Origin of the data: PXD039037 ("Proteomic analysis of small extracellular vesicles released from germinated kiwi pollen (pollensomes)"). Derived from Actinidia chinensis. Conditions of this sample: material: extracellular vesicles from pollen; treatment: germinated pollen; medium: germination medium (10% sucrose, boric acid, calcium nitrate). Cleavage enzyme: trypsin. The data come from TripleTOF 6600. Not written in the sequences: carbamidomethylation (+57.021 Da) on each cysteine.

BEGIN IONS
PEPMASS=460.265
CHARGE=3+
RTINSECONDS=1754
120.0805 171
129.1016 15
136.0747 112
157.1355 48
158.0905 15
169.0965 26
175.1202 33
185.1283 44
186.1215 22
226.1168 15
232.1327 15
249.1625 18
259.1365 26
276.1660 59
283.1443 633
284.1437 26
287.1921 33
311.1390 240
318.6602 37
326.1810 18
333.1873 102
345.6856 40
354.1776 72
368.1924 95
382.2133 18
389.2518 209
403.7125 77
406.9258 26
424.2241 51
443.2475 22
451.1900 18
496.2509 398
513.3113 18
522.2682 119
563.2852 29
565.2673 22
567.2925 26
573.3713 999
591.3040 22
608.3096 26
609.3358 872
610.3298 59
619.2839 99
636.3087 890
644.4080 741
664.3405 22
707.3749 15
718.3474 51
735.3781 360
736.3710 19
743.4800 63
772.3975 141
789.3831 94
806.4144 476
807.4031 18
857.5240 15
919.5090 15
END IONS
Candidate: APGGAPANVAIAITR
Confidence: 0.98
Mods: none
Explained intensity: 65%
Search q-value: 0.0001
From protein: fructokinase (CEY00_Acc24911, A0A2R6PX13)
Taxon: Actinidia chinensis
Residues whose order the peaks leave open: A1-P2, P6-A7
Identified fragments: 573.3713 y5; 636.3087 b8; 644.4080 y6; 283.1443 b4; 806.4144 b10; 735.3781 b9; 389.2518 y3; 522.2682 b7; 619.2839 b8-NH3; 789.3831 b10-NH3; 354.1776 b5; 743.4800 y7; 276.1660 y2; 718.3474 b9-NH3; 157.1355 int AI-CO; 185.1283 int AI; 175.1202 y1; 287.1921 y5²⁺; 169.0965 b2; 259.1365 y2-NH3; 186.1215 y3-H2O²⁺; 326.1810 a5; 513.3113 y10²⁺; 158.0905 y1-NH3; 226.1168 b3; 857.5240 y8; 919.5090 b11